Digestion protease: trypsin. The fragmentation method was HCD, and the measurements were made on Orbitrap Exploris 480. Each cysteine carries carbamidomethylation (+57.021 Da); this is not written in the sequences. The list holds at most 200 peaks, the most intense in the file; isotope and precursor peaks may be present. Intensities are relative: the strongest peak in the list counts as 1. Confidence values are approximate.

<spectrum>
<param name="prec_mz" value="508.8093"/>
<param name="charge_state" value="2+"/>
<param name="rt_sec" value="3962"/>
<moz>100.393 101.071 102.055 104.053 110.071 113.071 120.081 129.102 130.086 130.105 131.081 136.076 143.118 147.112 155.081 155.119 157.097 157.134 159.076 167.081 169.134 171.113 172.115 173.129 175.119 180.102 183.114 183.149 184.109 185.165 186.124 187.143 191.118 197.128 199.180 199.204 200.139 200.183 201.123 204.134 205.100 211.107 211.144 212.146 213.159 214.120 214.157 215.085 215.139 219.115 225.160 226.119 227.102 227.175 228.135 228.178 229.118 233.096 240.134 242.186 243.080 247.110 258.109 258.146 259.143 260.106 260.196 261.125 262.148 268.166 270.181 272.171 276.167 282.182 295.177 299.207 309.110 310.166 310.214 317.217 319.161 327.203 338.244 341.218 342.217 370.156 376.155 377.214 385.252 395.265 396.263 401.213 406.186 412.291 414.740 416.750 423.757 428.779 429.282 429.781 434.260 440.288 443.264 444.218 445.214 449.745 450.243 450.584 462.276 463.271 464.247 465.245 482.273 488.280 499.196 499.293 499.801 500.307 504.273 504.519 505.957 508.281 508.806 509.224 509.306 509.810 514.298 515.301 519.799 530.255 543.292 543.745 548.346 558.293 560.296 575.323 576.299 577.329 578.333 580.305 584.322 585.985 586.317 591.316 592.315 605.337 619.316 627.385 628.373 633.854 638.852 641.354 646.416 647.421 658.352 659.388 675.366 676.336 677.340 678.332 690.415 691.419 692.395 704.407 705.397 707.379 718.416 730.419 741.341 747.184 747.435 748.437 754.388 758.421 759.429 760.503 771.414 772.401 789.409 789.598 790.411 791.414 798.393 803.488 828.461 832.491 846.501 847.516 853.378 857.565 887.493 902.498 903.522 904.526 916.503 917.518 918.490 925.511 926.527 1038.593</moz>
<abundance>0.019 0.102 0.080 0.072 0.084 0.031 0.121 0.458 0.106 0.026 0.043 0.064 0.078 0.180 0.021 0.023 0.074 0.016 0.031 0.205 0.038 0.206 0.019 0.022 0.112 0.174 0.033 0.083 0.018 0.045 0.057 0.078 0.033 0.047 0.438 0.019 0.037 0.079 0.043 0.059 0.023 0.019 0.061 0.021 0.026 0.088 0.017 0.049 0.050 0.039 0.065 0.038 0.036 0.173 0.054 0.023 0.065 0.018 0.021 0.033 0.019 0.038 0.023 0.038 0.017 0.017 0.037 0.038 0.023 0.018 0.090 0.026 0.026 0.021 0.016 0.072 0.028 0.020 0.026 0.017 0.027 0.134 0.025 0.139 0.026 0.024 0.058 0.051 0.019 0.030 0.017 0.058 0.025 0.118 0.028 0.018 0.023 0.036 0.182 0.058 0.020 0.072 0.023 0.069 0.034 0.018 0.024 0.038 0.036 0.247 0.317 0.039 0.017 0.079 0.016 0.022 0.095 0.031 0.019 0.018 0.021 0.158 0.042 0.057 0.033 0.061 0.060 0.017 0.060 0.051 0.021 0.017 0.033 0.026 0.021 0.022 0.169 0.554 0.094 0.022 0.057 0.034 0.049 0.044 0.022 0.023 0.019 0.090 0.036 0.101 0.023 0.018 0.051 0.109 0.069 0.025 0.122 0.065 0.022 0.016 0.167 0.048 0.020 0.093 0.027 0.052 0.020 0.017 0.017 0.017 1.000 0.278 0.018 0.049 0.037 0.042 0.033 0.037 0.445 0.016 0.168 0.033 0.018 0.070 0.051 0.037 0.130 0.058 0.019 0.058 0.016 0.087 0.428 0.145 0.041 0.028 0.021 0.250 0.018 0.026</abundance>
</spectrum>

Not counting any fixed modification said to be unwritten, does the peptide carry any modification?
None.

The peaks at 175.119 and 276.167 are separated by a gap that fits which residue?
For a gap of 101.048, the match is threonine (T), with residue mass 101.048.

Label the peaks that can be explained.
a2+ at 143.118; b2+ at 171.113; b2+ iso1 at 172.115; y1+ at 175.119; int. GVG at 214.120; a3+ at 242.186; y2-NH3+ at 259.143; b3+ at 270.181; y2+ at 276.167; a4+ at 299.207; b4+ at 327.203; y3+ at 377.214; a5+ at 412.291; y8++ at 423.757; b5+ at 440.288; y9-H2O++ at 443.264; y4+ at 464.247; parent-H2O++ at 499.801; parent-H2O++ iso1 at 500.307; parent++ at 508.806; parent++ iso1 at 509.306; y5+ at 577.329; y5+ iso1 at 578.333; y6+ at 690.415; y6+ iso1 at 691.419; y7+ at 747.435; y7+ iso1 at 748.437; y8+ at 846.501; y9+ at 903.522; y9+ iso1 at 904.526

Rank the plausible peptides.
LGVGLLSTTR
Assignment confidence: near certain, 99%
Other candidates: n/a
Another precursor seems to contribute: IINVLGSDGK, charge 2, m/z 508.29; its peaks: y1+ at 147.112; y2+ at 204.134; b2+ at 227.175; y3+ at 319.161; b3+ at 341.218; y6+ at 576.299; y7+ at 675.366; y8+ at 789.409; y9+ at 902.498